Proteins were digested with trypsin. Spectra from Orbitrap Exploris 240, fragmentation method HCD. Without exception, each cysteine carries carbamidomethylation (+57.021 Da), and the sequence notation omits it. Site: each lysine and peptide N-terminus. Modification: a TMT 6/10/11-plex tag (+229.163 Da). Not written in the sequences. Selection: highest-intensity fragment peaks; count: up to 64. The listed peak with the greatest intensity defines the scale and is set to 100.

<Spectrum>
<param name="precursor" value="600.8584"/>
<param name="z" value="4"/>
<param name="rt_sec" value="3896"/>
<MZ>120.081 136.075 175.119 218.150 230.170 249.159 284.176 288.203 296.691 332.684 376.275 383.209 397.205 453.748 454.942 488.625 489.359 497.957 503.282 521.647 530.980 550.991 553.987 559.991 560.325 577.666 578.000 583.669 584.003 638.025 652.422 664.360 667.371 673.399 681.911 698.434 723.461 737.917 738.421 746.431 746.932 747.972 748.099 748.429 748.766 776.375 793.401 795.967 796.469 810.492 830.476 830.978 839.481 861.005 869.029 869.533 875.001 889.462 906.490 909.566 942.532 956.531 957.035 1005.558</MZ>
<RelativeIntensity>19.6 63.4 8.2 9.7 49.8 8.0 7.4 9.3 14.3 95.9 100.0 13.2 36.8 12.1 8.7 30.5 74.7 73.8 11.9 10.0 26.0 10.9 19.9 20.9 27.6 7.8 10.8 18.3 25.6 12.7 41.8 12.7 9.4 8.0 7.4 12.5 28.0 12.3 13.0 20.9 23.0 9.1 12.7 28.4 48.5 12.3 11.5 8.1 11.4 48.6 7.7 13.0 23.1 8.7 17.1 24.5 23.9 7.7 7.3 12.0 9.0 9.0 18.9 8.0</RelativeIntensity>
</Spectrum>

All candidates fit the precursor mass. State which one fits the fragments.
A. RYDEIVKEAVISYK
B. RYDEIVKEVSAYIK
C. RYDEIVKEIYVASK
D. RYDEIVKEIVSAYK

Answer: B (RYDEIVKEVSAYIK). How many b and y ions match? 17 for A, 29 for B, 18 for C and 18 for D.

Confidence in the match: near certain
Peak labels: 136.08 -> imm. Y; 230.17 -> tag ion; 332.68 -> b3²⁺; 376.28 -> y1; 397.21 -> b4²⁺; 453.75 -> b5²⁺; 454.94 -> b7³⁺; 489.36 -> y2; 497.96 -> b8³⁺; 503.28 -> b6²⁺; 530.98 -> b9³⁺; 559.99 -> b10³⁺; 560.33 -> b10³⁺ 13C; 583.67 -> b11³⁺; 584.00 -> b11³⁺ 13C; 638.03 -> b12³⁺; 652.42 -> y3; 664.36 -> b3; 673.40 -> b7-NH3²⁺; 681.91 -> b7²⁺; 698.43 -> y8²⁺; 723.46 -> y4; 737.92 -> b8-NH3²⁺; 738.42 -> b8-NH3²⁺ 13C; 746.43 -> b8²⁺; 746.93 -> b8²⁺ 13C; 747.97 -> y9²⁺; 776.38 -> b4-NH3; 793.40 -> b4; 795.97 -> b9²⁺; 796.47 -> b9²⁺ 13C; 810.49 -> y5; 830.48 -> b10-H2O²⁺; 830.98 -> b10-H2O²⁺ 13C; 839.48 -> b10²⁺; 869.03 -> y11²⁺; 869.53 -> y11²⁺ 13C; 875.00 -> b11²⁺; 889.46 -> b5-NH3; 906.49 -> b5; 909.57 -> y6; 956.53 -> b12²⁺; 957.04 -> b12²⁺ 13C; 1005.56 -> b6